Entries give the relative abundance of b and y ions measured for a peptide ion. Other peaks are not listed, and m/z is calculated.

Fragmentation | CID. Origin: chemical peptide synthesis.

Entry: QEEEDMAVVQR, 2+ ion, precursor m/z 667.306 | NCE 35
-----
* 258.11 [52] b2
* 303.18 [249] y2
* 352.20 [12] y6 2+
* 387.15 [37] b3
* 402.25 [1000] y3
* 409.71 [4] y7 2+
* 474.23 [11] y8 2+
* 501.31 [503] y4
* 516.19 [34] b4
* 538.76 [26] y9 2+
* 572.35 [438] y5
* 603.28 [31] y10 2+
* 631.22 [87] b5
* 703.39 [247] y6
* 762.26 [54] b6
* 818.42 [276] y7
* 833.30 [78] b7
* 932.37 [165] b8
* 947.46 [120] y8
* 1031.44 [84] b9
* 1076.50 [181] y9
* 1159.49 [47] b10
* 1205.55 [8] y10
-----

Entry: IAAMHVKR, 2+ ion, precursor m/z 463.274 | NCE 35
-----
* 175.12 [215] y1
* 185.13 [169] b2
* 256.17 [169] b3
* 270.17 [105] y4 2+
* 303.21 [117] y2
* 312.17 [18] b6 2+
* 335.69 [180] y5 2+
* 371.21 [1000] y6 2+
* 376.22 [59] b7 2+
* 387.21 [41] b4
* 402.28 [244] y3
* 406.73 [697] y7 2+
* 524.26 [96] b5
* 539.34 [436] y4
* 623.33 [175] b6
* 670.38 [185] y5
* 741.42 [398] y6
* 751.43 [143] b7
* 812.46 [83] y7
-----

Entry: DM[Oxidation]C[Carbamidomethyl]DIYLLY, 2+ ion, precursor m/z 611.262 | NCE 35
-----
* 182.08 [359] y1
* 263.07 [13] b2
* 295.17 [377] y2
* 408.25 [147] y3
* 423.10 [39] b3
* 538.13 [167] b4
* 571.31 [712] y4
* 651.21 [946] b5
* 684.40 [488] y5
* 799.42 [419] y6
* 814.27 [287] b6
* 927.36 [1000] b7
* 959.45 [11] y7
* 1040.44 [845] b8
-----

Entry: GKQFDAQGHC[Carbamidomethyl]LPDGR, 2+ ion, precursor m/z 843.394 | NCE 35
-----
* 314.18 [53] b3
* 347.17 [36] y3
* 388.19 [17] b7 2+
* 427.70 [51] y7 2+
* 444.22 [506] y4
* 456.21 [15] y8 2+
* 461.25 [59] b4
* 485.23 [17] b9 2+
* 520.24 [12] y9 2+
* 555.76 [31] y10 2+
* 557.30 [428] y5
* 565.25 [8] b10 2+
* 576.28 [445] b5
* 613.27 [49] y11 2+
* 647.31 [113] b6
* 670.31 [29] b12 2+
* 686.81 [131] y12 2+
* 717.33 [500] y6
* 750.84 [224] y13 2+
* 756.34 [88] b14 2+
* 775.37 [199] b7
* 814.88 [821] y14 2+
* 832.39 [71] b8
* 854.39 [233] y7
* 911.42 [730] y8
* 969.45 [236] b9
* 1039.47 [349] y9
* 1110.51 [1000] y10
* 1129.48 [229] b10
* 1225.54 [430] y11
* 1242.57 [723] b11
* 1339.62 [24] b12
* 1372.61 [210] y12
* 1454.65 [730] b13
* 1500.66 [20] y13
* 1511.67 [36] b14
-----

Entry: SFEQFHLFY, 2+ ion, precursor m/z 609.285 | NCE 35
-----
* 182.08 [196] y1
* 235.11 [215] b2
* 329.15 [144] y2
* 364.15 [102] b3
* 388.67 [1] b6 2+
* 427.71 [8] y6 2+
* 442.23 [47] y3
* 445.21 [34] b7 2+
* 492.21 [166] b4
* 492.23 [166] y7 2+
* 518.75 [537] b8 2+
* 565.77 [51] y8 2+
* 579.29 [185] y4
* 639.28 [78] b5
* 726.36 [236] y5
* 776.34 [122] b6
* 854.42 [254] y6
* 889.42 [250] b7
* 983.46 [555] y7
* 1036.49 [1000] b8
* 1130.53 [3] y8
-----

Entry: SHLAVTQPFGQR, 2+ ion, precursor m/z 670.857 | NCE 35
-----
* 225.10 [238] b2
* 303.18 [12] y2
* 305.17 [2] b6 2+
* 338.18 [401] b3
* 360.20 [44] y3
* 369.20 [1] b7 2+
* 409.22 [272] b4
* 417.22 [4] y7 2+
* 466.75 [5] y8 2+
* 491.26 [14] b9 2+
* 502.27 [2] y9 2+
* 507.27 [26] y4
* 508.29 [508] b5
* 519.77 [1] b10 2+
* 558.81 [12] y10 2+
* 583.80 [2] b11 2+
* 604.32 [813] y5
* 609.34 [211] b6
* 627.34 [80] y11 2+
* 732.38 [306] y6
* 737.39 [405] b7
* 833.43 [1000] y7
* 834.45 [266] b8
* 932.49 [521] y8
* 981.52 [51] b9
* 1003.53 [779] y9
* 1038.54 [12] b10
* 1116.62 [560] y10
* 1166.60 [36] b11
-----

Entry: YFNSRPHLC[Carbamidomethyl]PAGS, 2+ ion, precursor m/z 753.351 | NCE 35
-----
* 311.14 [40] b2
* 331.16 [443] y4
* 383.19 [2] b6 2+
* 425.18 [14] b3
* 451.72 [9] b7 2+
* 491.19 [436] y5
* 497.75 [2] y9 2+
* 508.26 [63] b8 2+
* 512.21 [19] b4
* 541.26 [7] y10 2+
* 588.27 [477] b9 2+
* 598.29 [163] y11 2+
* 604.28 [103] y6
* 636.80 [71] b10 2+
* 668.32 [678] b5
* 671.82 [85] y12 2+
* 672.32 [844] b11 2+
* 700.83 [749] b12 2+
* 741.33 [66] y7
* 765.37 [23] b6
* 838.39 [541] y8
* 902.43 [365] b7
* 994.49 [56] y9
* 1015.51 [1000] b8
* 1081.52 [110] y10
* 1175.54 [973] b9
* 1195.56 [120] y11
* 1342.63 [5] y12
-----

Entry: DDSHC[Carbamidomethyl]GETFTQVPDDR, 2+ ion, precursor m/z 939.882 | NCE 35
-----
* 290.15 [184] y2
* 318.09 [3] b3
* 405.17 [12] y3
* 451.65 [5] b8 2+
* 455.15 [68] b4
* 489.24 [2] y8 2+
* 502.23 [696] y4
* 575.71 [10] b10 2+
* 601.29 [210] y5
* 604.28 [12] y10 2+
* 615.18 [94] b5
* 632.79 [2] y11 2+
* 639.74 [7] b11 2+
* 672.20 [25] b6
* 689.27 [11] b12 2+
* 712.81 [45] y12 2+
* 729.35 [115] y6
* 781.34 [151] y13 2+
* 795.31 [6] b14 2+
* 801.25 [183] b7
* 824.85 [549] y14 2+
* 830.40 [252] y7
* 852.83 [21] b15 2+
* 882.37 [278] y15 2+
* 902.29 [79] b8
* 977.47 [146] y8
* 1049.36 [106] b9
* 1078.52 [290] y9
* 1150.41 [66] b10
* 1207.56 [66] y10
* 1264.58 [331] y11
* 1278.47 [245] b11
* 1377.54 [1000] b12
* 1424.61 [327] y12
* 1474.59 [43] b13
* 1589.62 [217] b14
* 1704.64 [71] b15
* 1763.73 [5] y15
-----

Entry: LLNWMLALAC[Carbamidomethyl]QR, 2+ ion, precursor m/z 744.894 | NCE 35
-----
* 227.18 [18] b2
* 303.18 [61] y2
* 341.22 [70] b3
* 416.23 [4] y7 2+
* 463.21 [789] y3
* 527.30 [93] b4
* 534.25 [1000] y4
* 574.79 [14] y9 2+
* 631.81 [104] y10 2+
* 647.33 [570] y5
* 658.34 [199] b5
* 688.35 [51] y11 2+
* 718.37 [583] y6
* 771.42 [162] b6
* 831.45 [424] y7
* 842.46 [255] b7
* 955.54 [360] b8
* 962.49 [251] y8
* 1026.58 [425] b9
* 1148.57 [85] y9
* 1186.61 [69] b10
* 1262.61 [63] y10
* 1314.67 [47] b11
* 1375.70 [2] y11
-----

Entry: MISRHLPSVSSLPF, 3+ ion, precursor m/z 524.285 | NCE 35
-----
* 166.09 [1] y1
* 245.13 [1] b2
* 263.14 [275] y2
* 313.17 [1] b5 2+
* 332.16 [2] b3
* 369.71 [2] b6 2+
* 376.22 [4] y3
* 418.23 [2] b7 2+
* 463.26 [3] y4
* 488.26 [3] b4
* 511.28 [3] b9 2+
* 542.30 [1] y10 2+
* 550.29 [1] y5
* 554.80 [3] b10 2+
* 598.32 [36] b11 2+
* 625.32 [1] b5
* 649.36 [1] y6
* 654.86 [1000] b12 2+
* 663.86 [3] y12 2+
* 703.38 [8] b13 2+
* 720.40 [3] y13 2+
* 736.39 [1] y7
* 738.41 [4] b6
* 833.44 [1] y8
* 835.46 [1] b7
* 1021.56 [1] b9
* 1195.63 [1] b11
-----

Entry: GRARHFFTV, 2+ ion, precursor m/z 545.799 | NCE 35
-----
* 214.13 [93] b2
* 219.13 [171] y2
* 221.14 [66] b4 2+
* 285.17 [172] b3
* 289.67 [98] b5 2+
* 325.67 [11] y5 2+
* 363.20 [118] b6 2+
* 366.20 [37] y3
* 436.74 [492] b7 2+
* 439.24 [21] y7 2+
* 441.27 [338] b4
* 487.26 [1000] b8 2+
* 513.27 [50] y4
* 517.29 [112] y8 2+
* 578.33 [25] b5
* 650.33 [265] y5
* 725.40 [12] b6
* 806.43 [50] y6
* 872.46 [15] b7
* 877.47 [283] y7
* 973.51 [132] b8
-----

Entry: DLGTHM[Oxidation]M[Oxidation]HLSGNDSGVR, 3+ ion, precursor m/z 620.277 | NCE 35
-----
* 175.12 [1] y1
* 229.12 [53] b2
* 274.19 [4] y2
* 286.14 [22] b3
* 324.16 [5] y6 2+
* 331.21 [11] y3
* 387.19 [55] b4
* 418.24 [630] y4
* 452.73 [70] y9 2+
* 478.19 [308] b8 2+
* 524.25 [120] b5
* 533.27 [59] y5
* 534.73 [622] b9 2+
* 578.25 [510] b10 2+
* 606.76 [64] b11 2+
* 647.31 [52] y6
* 663.78 [100] b12 2+
* 668.29 [190] y12 2+
* 671.28 [38] b6
* 704.33 [390] y7
* 721.30 [620] b13 2+
* 736.82 [430] y13 2+
* 787.35 [117] y14 2+
* 791.36 [1000] y8
* 793.32 [155] b15 2+
* 815.86 [819] y15 2+
* 818.32 [51] b7
* 842.86 [16] b16 2+
* 872.40 [5] y16 2+
* 904.45 [184] y9
* 955.38 [105] b8
* 1041.51 [10] y10
* 1068.46 [17] b9
* 1155.49 [3] b10
-----